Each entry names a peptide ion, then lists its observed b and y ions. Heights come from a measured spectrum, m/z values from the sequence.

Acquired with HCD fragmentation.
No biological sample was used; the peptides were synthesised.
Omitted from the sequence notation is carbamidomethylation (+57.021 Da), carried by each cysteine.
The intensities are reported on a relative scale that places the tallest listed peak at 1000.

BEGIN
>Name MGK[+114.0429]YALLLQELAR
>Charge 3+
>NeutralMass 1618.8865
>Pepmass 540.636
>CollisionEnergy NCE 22
# Peak m/z	norm. int.	Annotation
175.119	50	y1
246.156	100	y2
308.674	140	y5++
359.240	160	y3
365.216	300	y6++
389.699	110	b6++
421.758	120	y7++
431.207	30	b3
446.241	370	b7++
478.300	30	y8++
488.283	440	y4
502.784	250	b8++
566.813	100	b9++
594.270	30	b4
595.351	10	y10++
616.341	1000	y5
631.334	90	b10++
665.308	90	b5
687.876	20	b11++
716.420	20	y11++
723.395	10	b12++
729.425	540	y6
744.930	100	y12++
778.392	420	b6
842.509	140	y7
891.476	600	b7
955.594	10	y8
1004.560	120	b8
END

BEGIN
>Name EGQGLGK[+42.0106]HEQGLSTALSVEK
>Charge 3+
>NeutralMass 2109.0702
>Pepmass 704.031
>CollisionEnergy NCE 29
# Peak m/z	norm. int.	Annotation
147.113	170	y1
187.071	80	b2
276.155	190	y2
315.130	90	b3
372.151	20	b4
374.216	20	y7++
375.224	120	y3
462.256	330	y4
485.235	20	b5
489.736	10	b9++
575.340	210	y5
582.276	20	b11++
638.818	40	b12++
646.377	260	y6
699.865	340	y13++
747.425	280	y7
784.918	140	y14++
813.428	1000	y15++
834.457	750	y8
849.421	60	b8
869.970	260	y16++
898.481	790	y17++
947.541	110	y9
962.510	50	y18++
991.021	60	y19++
1004.562	350	y10
1132.621	130	y11
1261.663	120	y12
1276.628	20	b12
1398.722	70	y13
END

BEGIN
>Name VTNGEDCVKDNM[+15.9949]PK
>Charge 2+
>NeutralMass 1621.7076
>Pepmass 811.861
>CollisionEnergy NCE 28
# Peak m/z	norm. int.	Annotation
147.113	150	y1
372.188	170	b4
501.230	130	b5
616.257	180	b6
762.327	100	y13++
1007.465	720	y8
1122.492	1000	y9
1523.646	40	y13
END

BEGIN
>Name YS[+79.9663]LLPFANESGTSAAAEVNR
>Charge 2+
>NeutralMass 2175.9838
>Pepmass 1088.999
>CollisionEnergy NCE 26
# Peak m/z	norm. int.	Annotation
175.119	20	y1
289.162	40	y2
388.230	40	y3
444.153	80	b3
517.273	60	y4
557.237	90	b4
588.310	50	y5
659.347	60	y6
730.384	30	y7
810.884	1000	y16++
817.416	50	y8
867.426	100	y17++
872.395	10	b7
918.464	30	y9
923.968	10	y18++
975.485	90	y10
1062.517	110	y11
1191.560	50	y12
1305.603	120	y13
1376.640	90	y14
1523.708	20	y15
1620.761	250	y16
END

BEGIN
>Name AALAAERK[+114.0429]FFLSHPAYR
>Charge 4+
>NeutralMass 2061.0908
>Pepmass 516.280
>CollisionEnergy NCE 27
# Peak m/z	norm. int.	Annotation
143.081	140	b2
253.640	60	y4++
256.166	100	b3
322.169	30	y5++
327.203	30	b4
365.685	20	y6++
409.219	20	y3
422.227	20	y7++
495.761	20	y8++
506.272	210	y4
512.612	20	y11+++
555.627	80	y12+++
579.306	470	y13+++
602.985	1000	y14+++
640.680	800	y15+++
643.331	30	y5
664.359	180	y16+++
730.363	50	y6
778.920	10	b13++
843.447	20	y7
868.455	30	y13++
903.974	20	y14++
990.516	10	y8
END

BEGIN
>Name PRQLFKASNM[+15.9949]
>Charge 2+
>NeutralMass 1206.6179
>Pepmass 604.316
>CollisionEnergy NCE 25
# Peak m/z	norm. int.	Annotation
166.053	1000	y1
521.793	333	b9++
770.467	333	b6
841.504	333	b7
END